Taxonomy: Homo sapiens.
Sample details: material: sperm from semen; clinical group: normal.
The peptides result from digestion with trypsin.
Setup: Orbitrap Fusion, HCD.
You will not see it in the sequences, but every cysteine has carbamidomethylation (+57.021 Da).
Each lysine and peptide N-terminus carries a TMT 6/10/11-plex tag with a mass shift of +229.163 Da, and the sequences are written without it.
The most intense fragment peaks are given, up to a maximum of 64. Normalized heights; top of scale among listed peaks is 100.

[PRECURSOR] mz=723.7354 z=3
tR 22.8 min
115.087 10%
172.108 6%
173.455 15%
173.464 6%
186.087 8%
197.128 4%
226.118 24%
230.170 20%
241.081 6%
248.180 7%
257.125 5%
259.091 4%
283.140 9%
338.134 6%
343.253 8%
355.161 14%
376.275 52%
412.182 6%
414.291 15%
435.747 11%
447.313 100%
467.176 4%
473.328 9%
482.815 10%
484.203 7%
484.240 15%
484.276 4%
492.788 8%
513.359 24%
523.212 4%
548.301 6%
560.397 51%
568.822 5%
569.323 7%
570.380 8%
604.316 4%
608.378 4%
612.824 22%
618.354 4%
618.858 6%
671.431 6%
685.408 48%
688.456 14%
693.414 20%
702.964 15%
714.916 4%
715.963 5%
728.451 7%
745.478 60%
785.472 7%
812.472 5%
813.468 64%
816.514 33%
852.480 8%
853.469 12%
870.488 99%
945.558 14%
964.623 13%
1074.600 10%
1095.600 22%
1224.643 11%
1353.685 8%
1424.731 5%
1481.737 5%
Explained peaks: 376.275 (y(1)), 447.313 (y(2)), 560.397 (y(3)), 688.456 (y(4)), 745.478 (y(5)), 816.514 (y(6)), 945.558 (y(7)), 1074.600 (y(8)), 343.253 (b(1)), 414.291 (b(2)), 513.359 (b(3)), 570.380 (b(4)), 685.408 (b(5)), 813.468 (b(6)), 870.488 (b(7)), 1095.600 (b(9)), 1224.643 (b(10)), 1353.685 (b(11)), 1424.731 (b(12)), 1481.737 (b(13)), 671.431 (y(4)-17), 728.451 (y(5)-17), 852.480 (b(7)-18), 853.469 (b(7)-17), 785.472 (a(6)), 186.087 (int(QG)), 226.118 (int(PQ)), 241.081 (int(EE-18)), 257.125 (int(AGQ)), 259.091 (int(EE)), 283.140 (int(QGP)), 355.161 (int(PQE)), 412.182 (int(GPQE)), 484.203 (int(PQEE)), 230.170 (cleaved tag)
Call: LAVGDQGPQEEAGQLAK
Assignment confidence: 99%
Next best: nothing close
Modified residues: only the fixed ones; Calculated mass: 2168.1843 Da; Precursor error: +0.0 ppm; Share of listed intensity explained: 77%; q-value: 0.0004; From protein: Dynein regulatory complex subunit 3 (DRC3, Q9H069); Precursor neutral mass: 2168.184 Da